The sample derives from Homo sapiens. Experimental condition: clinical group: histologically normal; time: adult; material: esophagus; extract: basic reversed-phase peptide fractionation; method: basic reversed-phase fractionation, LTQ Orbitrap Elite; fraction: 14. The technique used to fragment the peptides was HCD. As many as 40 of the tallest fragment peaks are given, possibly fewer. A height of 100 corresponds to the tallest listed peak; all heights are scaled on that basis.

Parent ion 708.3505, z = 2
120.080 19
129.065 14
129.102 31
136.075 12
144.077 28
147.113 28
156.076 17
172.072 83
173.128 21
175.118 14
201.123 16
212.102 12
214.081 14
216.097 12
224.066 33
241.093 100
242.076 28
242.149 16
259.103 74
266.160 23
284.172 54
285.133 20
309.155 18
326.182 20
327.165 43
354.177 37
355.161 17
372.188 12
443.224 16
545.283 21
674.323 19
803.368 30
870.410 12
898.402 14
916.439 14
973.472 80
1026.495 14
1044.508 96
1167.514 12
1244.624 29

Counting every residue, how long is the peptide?
12 amino acid residues.

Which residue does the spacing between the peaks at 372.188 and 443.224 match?
The separation is 71.036, consistent with alanine (A) at residue mass 71.037.

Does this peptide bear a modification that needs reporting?
Yes, it carries carbamylation on the N-terminus.

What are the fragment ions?
- y1+ +K, 147.113
- y2+ +H, 284.172
- y4+ +NF, 545.283
- y5+ +E, 674.323
- y6+ +E, 803.368
- y8+ +GL, 973.472
- y9+ +A, 1044.508
- y11+ +SI, 1244.624
- b1+ +(carb)-Q, 172.072
- b2+ +S, 259.103
- b3+ +I, 372.188
- b4+ +A, 443.224
- y1-H2O+, 129.102
- y2-H2O+, 266.160
- y9-H2O+, 1026.495
- b2-H2O+, 241.093
- b2-NH3+, 242.076
- b3-H2O+, 354.177
- b3-NH3+, 355.161
- a1+, 144.077
- int AG, 129.065
- int SI-CO, 173.128
- int SI, 201.123
- int IAG, 242.149
- int FH, 285.133
- immonium F, 120.080

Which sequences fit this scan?
(carb)-QSIAGLEENFHK - 99%

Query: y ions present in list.
y1, y2, y4, y5, y6, y8, y9 and y11.